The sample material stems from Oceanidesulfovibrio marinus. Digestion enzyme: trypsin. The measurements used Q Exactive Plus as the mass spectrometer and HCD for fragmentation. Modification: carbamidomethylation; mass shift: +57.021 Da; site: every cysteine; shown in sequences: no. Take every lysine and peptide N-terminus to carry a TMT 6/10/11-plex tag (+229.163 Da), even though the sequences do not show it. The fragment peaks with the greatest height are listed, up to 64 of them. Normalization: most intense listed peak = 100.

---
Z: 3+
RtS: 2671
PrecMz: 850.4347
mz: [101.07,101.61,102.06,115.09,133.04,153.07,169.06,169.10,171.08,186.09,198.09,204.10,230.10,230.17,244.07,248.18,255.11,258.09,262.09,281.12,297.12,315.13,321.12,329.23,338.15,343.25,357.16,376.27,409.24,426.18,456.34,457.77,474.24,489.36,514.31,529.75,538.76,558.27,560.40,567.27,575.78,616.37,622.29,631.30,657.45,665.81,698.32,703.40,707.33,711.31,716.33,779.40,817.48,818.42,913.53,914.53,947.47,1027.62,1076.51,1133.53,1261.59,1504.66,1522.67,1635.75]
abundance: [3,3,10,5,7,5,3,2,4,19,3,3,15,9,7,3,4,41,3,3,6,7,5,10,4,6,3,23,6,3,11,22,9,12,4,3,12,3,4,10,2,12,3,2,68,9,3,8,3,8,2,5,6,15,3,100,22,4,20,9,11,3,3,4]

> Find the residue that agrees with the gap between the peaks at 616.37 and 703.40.
That is a gap of 87.03, so it matches serine (S) (residue mass 87.03).

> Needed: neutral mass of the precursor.
Mass (neutral) 2548.282 Da, computed as (m/z − 1.00728) × 3.

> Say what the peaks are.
{"imm(Q)": 101.07, "imm(E)": 102.06, "imm(C(cam))": 133.04, "int PA": 169.10, "int GQ": 186.09, "int PC-CO": 230.10, "whole tag": 230.17, "int CT-H2O": 244.07, "int PC": 258.09, "int CT": 262.09, "int EGQ-H2O": 297.12, "int EGQ": 315.13, "y4++": 329.23, "b1": 343.25, "y1": 376.27, "y5++": 409.24, "b2": 456.34, "y6++": 457.77, "y2": 489.36, "y7++": 514.31, "y3": 560.40, "b3": 616.37, "y4": 657.45, "b4": 703.40, "y5": 817.48, "b5": 818.42, "y6": 914.53, "b6": 947.47, "y7": 1027.62, "b7": 1076.51, "b8": 1133.53, "b9": 1261.59, "b11-H2O": 1504.66, "b11": 1522.67, "b12": 1635.75}

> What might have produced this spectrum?
#1 LLCSDEEGQCTLPCPALK [confident, 99%]

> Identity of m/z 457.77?
At m/z 457.77 the ion is y6++, which denotes the last 6 residues (PCPALK), charge 2+.

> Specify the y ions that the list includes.
y1, y2, y3, y4, y5, y6 and y7.